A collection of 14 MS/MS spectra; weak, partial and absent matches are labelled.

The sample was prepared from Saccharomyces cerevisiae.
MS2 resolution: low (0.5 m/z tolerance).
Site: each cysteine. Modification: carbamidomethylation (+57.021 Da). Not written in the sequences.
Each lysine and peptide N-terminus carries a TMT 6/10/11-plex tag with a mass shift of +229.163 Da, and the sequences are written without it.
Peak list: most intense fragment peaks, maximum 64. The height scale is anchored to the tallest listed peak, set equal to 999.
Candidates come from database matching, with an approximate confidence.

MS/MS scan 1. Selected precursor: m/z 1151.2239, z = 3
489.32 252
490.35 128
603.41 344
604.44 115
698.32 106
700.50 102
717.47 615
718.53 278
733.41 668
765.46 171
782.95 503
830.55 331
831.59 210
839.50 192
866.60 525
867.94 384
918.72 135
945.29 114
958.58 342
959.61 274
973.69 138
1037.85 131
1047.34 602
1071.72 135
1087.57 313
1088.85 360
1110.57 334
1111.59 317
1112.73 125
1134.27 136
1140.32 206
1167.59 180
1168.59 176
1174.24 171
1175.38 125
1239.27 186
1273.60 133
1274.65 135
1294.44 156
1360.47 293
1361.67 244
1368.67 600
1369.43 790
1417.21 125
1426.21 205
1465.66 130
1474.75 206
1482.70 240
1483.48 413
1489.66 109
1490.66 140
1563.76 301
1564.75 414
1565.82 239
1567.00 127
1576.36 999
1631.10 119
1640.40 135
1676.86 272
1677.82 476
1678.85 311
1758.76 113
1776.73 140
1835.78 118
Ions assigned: {"y3": 489.32, "y4": 603.41, "y4 isotope": 604.44, "y5": 717.47, "y5 isotope": 718.53, "b4": 765.46, "y6": 830.55, "y6 isotope": 831.59, "b5": 866.60, "y15^2": 945.29, "y7": 958.58, "b17-H2O^2": 1037.85, "y8": 1087.57, "b7": 1110.57, "y19-H2O^2": 1134.27, "b8": 1167.59, "b19-H2O^2": 1174.24, "y9": 1273.60, "y10": 1360.47, "y10 isotope": 1361.67, "b24^2": 1482.70, "y11": 1489.66, "b12": 1563.76, "b13": 1676.86}
Hits:
  FLCDTPFGPEAVLGTQESWEQLNNWQR	very high
Protein match: Arginyl-tRNA--protein transferase 1 (ATE1, P16639)

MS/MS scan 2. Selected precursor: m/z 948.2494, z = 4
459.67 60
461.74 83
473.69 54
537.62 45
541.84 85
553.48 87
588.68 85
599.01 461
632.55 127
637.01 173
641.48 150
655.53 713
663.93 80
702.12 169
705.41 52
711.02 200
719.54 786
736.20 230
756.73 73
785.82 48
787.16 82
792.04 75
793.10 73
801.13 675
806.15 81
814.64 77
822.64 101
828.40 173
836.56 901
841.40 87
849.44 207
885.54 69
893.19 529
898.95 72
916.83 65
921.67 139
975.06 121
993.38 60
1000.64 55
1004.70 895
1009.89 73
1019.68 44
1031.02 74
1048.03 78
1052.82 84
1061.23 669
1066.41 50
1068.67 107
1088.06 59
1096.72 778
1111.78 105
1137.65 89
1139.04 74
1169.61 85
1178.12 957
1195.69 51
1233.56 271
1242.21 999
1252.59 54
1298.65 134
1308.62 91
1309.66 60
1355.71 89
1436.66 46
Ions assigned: {"b7^2": 461.74, "y7": 814.64, "y19^3": 828.40, "b7": 921.67, "y9": 1137.65, "y18^2": 1178.12, "b9": 1195.69, "y10": 1252.59, "y20^2": 1298.65, "b10": 1308.62, "b10 isotope": 1309.66, "y21^2": 1355.71, "b11": 1436.66}
Hits:
  HLGVVGECNIQYALNPVSKDYCIIEVNAR	high
Protein match: Multifunctional protein URA2 (URA2, P07259)

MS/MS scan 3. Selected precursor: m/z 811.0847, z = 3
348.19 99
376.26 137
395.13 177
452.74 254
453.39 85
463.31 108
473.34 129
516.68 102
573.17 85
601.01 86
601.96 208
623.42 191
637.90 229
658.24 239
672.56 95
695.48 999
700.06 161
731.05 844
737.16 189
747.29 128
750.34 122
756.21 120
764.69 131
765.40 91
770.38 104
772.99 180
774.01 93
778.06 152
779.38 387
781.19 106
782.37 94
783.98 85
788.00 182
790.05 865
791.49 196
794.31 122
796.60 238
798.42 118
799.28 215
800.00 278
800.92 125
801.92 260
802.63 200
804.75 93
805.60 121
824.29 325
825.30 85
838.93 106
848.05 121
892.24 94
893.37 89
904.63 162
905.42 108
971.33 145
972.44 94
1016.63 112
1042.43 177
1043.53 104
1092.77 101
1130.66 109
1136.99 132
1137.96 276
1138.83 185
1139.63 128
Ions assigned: {"y1": 376.26, "b3^2": 395.13, "b4^2": 452.74, "y2": 463.31, "b5^2": 516.68, "y3": 623.42, "b7^2": 637.90, "b8^2": 695.48, "b9^2": 731.05, "y4": 737.16, "y5": 824.29, "y5 isotope": 825.30, "b11^2": 848.05, "y6": 971.33, "y6 isotope": 972.44, "y7": 1042.43, "y7 isotope": 1043.53}
Hits:
  KSDDQLEDAFSNCSK	very high
Protein match: HDA1 complex subunit 3 (HDA3, Q06623)

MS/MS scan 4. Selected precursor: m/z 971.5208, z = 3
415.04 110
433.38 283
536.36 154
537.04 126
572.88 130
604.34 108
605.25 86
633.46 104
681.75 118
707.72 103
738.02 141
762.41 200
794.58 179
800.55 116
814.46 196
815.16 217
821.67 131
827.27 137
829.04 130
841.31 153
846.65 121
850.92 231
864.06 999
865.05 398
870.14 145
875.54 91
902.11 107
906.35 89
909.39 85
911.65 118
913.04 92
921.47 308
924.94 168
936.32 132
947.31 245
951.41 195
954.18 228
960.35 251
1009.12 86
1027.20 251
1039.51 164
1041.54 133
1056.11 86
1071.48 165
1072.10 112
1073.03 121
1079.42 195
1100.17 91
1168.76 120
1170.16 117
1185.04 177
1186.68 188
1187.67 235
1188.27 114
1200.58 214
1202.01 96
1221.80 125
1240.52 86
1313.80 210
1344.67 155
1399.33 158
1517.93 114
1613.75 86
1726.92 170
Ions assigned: nothing assigned
Hits: unassigned

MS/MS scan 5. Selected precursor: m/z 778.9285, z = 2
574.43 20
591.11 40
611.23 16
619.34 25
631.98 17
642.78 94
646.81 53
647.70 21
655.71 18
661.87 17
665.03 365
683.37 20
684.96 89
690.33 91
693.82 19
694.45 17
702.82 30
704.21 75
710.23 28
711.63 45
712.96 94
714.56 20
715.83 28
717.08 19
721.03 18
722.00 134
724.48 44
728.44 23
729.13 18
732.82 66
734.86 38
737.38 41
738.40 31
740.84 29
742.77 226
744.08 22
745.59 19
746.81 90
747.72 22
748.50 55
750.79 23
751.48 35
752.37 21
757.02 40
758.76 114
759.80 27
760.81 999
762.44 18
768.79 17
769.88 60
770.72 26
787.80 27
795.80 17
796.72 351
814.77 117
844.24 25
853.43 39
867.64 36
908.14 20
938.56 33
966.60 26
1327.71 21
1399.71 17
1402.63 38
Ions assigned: nothing assigned
Hits: no confident match

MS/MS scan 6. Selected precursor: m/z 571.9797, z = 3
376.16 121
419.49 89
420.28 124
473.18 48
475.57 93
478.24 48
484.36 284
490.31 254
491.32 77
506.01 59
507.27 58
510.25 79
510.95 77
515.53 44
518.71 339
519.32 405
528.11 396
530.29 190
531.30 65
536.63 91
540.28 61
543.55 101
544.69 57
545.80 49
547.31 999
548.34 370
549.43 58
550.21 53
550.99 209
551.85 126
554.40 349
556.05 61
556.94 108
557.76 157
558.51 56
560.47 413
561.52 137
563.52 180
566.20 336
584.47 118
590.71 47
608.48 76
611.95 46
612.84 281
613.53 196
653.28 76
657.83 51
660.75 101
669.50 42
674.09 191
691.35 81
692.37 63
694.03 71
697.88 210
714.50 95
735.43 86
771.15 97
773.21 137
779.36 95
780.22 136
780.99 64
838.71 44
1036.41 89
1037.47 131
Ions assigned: {"y1": 376.16, "a2": 478.24, "b6^2": 484.36, "y2": 490.31, "y2 isotope": 491.32, "b7-H2O^2": 518.71, "b7^2": 528.11, "y3-NH3": 530.29, "y3-NH3 isotope": 531.30, "y3": 547.31, "y3 isotope": 548.34, "p-H2O^3": 566.20, "b8^2": 584.47, "b9^2": 612.84, "b4": 691.35}
Hits:
  YLNAM[Oxidation]ESIGNK	very high
Protein match: Alpha-1,2-mannosyltransferase MNN2 (MNN2, P38069)

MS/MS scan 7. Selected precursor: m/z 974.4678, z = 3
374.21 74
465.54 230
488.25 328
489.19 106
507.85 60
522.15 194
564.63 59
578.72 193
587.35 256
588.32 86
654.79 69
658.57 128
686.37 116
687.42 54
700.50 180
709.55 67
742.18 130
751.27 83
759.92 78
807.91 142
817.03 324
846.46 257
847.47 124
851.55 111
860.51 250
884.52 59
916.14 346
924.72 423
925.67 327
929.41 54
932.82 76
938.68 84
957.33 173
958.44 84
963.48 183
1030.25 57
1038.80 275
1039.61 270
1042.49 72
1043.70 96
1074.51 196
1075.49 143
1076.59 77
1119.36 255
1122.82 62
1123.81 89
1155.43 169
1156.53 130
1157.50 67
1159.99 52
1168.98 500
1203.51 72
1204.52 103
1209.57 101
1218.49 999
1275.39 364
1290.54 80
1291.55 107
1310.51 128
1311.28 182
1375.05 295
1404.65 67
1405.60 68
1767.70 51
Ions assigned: {"y3": 374.21, "b5^2": 465.54, "y4": 488.25, "y4 isotope": 489.19, "y5": 587.35, "y5 isotope": 588.32, "b8^2": 658.57, "y6": 686.37, "y6 isotope": 687.42, "b3": 700.50, "y7": 846.46, "y7 isotope": 847.47, "b13^2": 924.72, "b5": 929.41, "b15^2": 1038.80, "b6": 1042.49, "y9": 1074.51, "y9 isotope": 1075.49, "y10": 1203.51, "y11": 1290.54, "b20^2": 1310.51, "y12": 1404.65, "y12 isotope": 1405.60}
Hits:
  FWHNDIICTTNSEVECVVNAQR	very high
Protein match: Transcription elongation factor SPT6 (SPT6, P23615)

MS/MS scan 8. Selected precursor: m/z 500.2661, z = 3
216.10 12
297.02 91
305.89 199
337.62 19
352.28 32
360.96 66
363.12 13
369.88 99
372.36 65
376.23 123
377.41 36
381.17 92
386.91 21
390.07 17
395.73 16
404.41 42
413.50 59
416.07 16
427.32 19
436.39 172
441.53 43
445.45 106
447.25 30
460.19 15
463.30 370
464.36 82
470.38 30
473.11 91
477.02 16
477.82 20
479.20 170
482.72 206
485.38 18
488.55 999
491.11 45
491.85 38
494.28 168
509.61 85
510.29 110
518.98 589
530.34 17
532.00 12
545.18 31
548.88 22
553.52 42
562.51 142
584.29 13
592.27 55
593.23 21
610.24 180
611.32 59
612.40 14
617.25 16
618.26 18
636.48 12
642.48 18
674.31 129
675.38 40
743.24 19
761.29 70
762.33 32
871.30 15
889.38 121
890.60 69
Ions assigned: {"y3^2": 305.89, "y4^2": 369.88, "y1": 376.23, "y1 isotope": 377.41, "b5^2": 381.17, "b6-H2O^2": 436.39, "b6^2": 445.45, "y2": 463.30, "y2 isotope": 464.36, "p-H2O^3": 494.28, "b7-H2O^2": 509.61, "b7^2": 518.98, "b3": 545.18, "b8^2": 562.51, "y3-H2O": 592.27, "y3": 610.24, "y3 isotope": 611.32, "b4": 674.31, "b4 isotope": 675.38, "b5": 761.29, "b5 isotope": 762.33, "b6": 889.38}
Hits:
  ISDESQM[Oxidation]SK	very high
Protein match: Periodic tryptophan protein 1 (PWP1, P21304)

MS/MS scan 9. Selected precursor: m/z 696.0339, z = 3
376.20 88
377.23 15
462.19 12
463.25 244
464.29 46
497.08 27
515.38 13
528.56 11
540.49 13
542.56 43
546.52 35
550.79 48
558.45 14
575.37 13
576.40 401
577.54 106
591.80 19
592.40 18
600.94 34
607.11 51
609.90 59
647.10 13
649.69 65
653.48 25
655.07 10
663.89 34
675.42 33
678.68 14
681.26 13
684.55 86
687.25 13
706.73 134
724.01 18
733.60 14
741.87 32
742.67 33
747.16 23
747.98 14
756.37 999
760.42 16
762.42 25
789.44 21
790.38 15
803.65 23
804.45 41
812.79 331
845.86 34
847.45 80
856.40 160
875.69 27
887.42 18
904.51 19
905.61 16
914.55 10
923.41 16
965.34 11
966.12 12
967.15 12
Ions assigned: {"y1": 376.20, "y1 isotope": 377.23, "y2": 463.25, "y2 isotope": 464.29, "y3": 576.40, "y3 isotope": 577.54, "y9^2": 663.89, "y4": 675.42, "b9^2": 706.73, "y5": 789.44, "b11^2": 812.79, "b12^2": 856.40}
Hits:
  HVYMYCVDNVLSK	very high
Protein match: UDP-N-acetylglucosamine pyrophosphorylase (QRI1, P43123)

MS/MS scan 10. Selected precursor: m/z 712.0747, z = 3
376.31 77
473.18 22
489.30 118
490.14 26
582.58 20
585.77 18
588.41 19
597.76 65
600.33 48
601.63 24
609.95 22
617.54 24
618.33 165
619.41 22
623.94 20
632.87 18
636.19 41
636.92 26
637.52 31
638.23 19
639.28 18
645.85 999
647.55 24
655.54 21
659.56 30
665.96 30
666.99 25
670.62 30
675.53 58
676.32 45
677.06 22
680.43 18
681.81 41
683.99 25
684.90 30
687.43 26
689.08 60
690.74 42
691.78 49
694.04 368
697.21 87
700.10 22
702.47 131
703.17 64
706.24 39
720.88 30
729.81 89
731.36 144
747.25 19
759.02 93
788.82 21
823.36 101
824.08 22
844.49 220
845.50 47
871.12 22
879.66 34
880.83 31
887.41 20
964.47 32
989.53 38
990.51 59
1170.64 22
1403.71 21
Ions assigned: {"y1": 376.31, "y2": 489.30, "y2 isotope": 490.14, "y3-H2O": 600.33, "y3": 618.33, "y3 isotope": 619.41, "b9^2": 645.85, "b10^2": 702.47, "y4": 731.36, "b11^2": 759.02, "b12^2": 823.36, "y5": 844.49, "b6": 964.47, "y8": 1170.64, "b10": 1403.71}
Hits:
  RLGFCTPNDIIELK	very high
Protein match: ATP-dependent RNA helicase DOB1 (MTR4, P47047)

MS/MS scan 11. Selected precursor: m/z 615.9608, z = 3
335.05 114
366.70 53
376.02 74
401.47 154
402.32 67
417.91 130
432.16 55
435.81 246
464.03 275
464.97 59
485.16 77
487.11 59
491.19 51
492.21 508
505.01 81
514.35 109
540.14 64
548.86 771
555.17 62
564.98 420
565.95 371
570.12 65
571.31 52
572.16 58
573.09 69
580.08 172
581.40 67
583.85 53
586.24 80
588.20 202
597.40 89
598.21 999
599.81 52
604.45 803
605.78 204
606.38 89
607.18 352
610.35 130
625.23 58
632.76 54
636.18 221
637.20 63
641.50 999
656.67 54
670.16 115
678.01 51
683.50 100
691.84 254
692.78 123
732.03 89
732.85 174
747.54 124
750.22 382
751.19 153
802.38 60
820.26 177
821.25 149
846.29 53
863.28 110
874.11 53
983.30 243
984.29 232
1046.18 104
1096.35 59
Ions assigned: {"y2": 335.05, "y7^2": 432.16, "y3": 464.03, "y3 isotope": 464.97, "b6^2": 492.21, "b7^2": 548.86, "y4": 564.98, "b3-H2O": 586.24, "b3": 604.45, "b8^2": 605.78, "y5": 636.18, "y5 isotope": 637.20, "b9^2": 641.50, "b10^2": 691.84, "b11-H2O^2": 747.54, "y6": 750.22, "y6 isotope": 751.19, "b5-H2O": 802.38, "b5": 820.26, "y7-NH3": 846.29, "y7": 863.28, "b6": 983.30, "b7": 1096.35}
Hits:
  TLCSEYLNATECR	very high
Protein match: E3 ubiquitin-protein ligase UBR1 (UBR1, P19812)

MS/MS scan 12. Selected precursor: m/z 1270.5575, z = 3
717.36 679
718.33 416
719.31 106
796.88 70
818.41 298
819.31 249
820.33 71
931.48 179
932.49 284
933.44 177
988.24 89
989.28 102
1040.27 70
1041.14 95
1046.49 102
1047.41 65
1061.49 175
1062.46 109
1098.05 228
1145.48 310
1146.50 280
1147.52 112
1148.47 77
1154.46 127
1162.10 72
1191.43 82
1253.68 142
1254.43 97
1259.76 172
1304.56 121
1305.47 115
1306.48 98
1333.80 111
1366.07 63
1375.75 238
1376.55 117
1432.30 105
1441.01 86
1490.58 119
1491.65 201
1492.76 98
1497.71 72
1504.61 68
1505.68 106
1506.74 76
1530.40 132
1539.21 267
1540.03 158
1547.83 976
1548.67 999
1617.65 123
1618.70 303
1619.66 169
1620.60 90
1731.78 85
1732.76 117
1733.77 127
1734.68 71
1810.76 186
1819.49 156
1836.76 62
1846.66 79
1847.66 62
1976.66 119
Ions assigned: nothing assigned
Hits: unidentified

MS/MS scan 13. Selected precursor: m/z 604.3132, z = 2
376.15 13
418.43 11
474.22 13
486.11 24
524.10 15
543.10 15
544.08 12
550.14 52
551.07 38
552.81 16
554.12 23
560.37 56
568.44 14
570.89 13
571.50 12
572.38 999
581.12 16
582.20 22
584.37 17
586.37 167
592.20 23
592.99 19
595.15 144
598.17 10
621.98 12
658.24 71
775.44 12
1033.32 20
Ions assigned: nothing assigned
Hits: no confident match

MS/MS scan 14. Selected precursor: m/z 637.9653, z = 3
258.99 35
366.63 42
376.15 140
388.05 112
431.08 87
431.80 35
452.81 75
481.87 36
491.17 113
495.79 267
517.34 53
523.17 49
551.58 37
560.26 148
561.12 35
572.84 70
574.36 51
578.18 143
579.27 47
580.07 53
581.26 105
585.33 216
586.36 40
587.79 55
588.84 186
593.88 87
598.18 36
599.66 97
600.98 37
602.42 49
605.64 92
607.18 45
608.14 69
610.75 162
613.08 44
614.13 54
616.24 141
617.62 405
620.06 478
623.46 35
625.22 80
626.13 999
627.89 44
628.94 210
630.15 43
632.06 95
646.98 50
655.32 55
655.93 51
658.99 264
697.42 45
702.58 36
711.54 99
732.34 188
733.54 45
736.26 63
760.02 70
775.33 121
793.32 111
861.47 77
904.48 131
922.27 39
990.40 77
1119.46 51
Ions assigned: {"y3": 376.15, "y4": 491.17, "b6^2": 495.79, "b7^2 or y5-H2O": 560.26, "y5": 578.18, "y5 isotope": 579.27, "b3": 585.33, "b3 isotope": 586.36, "b8^2": 588.84, "p-H2O^3": 632.06, "b10-H2O^2": 658.99, "b11^2": 711.54, "b4": 732.34, "y7": 736.26, "y8-H2O": 775.33, "y8": 793.32, "b5": 861.47, "y9": 922.27, "b6": 990.40, "b7": 1119.46}
Hits:
  ELIM[Oxidation]EEEGTGSDSNR	very high
Protein match: Uncharacterized vacuolar membrane protein YML018C (YML018C, Q03730)